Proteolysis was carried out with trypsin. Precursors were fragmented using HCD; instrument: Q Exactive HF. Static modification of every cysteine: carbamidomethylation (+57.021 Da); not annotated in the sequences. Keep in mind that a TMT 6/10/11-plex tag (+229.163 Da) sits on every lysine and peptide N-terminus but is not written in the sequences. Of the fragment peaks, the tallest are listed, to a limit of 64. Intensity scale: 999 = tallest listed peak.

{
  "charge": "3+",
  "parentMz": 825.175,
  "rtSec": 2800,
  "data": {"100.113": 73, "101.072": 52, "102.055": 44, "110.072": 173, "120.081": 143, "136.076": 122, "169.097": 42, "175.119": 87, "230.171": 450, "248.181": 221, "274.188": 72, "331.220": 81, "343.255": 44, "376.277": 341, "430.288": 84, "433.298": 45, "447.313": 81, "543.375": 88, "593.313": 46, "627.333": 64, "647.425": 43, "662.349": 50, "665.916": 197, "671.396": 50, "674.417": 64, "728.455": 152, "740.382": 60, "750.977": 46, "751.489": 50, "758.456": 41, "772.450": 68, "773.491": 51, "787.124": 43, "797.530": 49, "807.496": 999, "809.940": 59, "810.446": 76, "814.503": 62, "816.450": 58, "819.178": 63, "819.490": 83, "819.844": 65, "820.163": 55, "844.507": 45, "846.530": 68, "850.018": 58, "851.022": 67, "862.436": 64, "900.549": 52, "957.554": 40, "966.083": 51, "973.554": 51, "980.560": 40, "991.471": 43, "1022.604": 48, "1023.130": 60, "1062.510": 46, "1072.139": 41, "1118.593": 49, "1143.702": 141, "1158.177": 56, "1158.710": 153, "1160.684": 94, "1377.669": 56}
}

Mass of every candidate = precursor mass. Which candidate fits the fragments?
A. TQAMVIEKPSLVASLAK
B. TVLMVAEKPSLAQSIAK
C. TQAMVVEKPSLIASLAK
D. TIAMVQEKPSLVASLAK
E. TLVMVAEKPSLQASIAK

Option B.

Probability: 99%
Interpreted peaks: 376.277 y1; 447.313 y2; 647.425 y4; 846.530 y6; 1143.702 y9; 750.977 y10²⁺; 851.022 y12²⁺; 900.549 y13²⁺; 966.083 y14²⁺; 1022.604 y15²⁺; 1072.139 y16²⁺; 331.220 b1; 430.288 b2; 543.375 b3; 674.417 b4; 773.491 b5; 844.507 b6; 973.554 b7; 665.916 b8²⁺; 814.503 b11²⁺; 850.018 b12²⁺; 957.554 b14²⁺; 758.456 y5-NH3; 819.178 prec-H2O³⁺; 819.490 prec-NH3³⁺; 671.396 int(EKPS); 101.072 Q immonium; 102.055 E immonium; 230.171 tag ion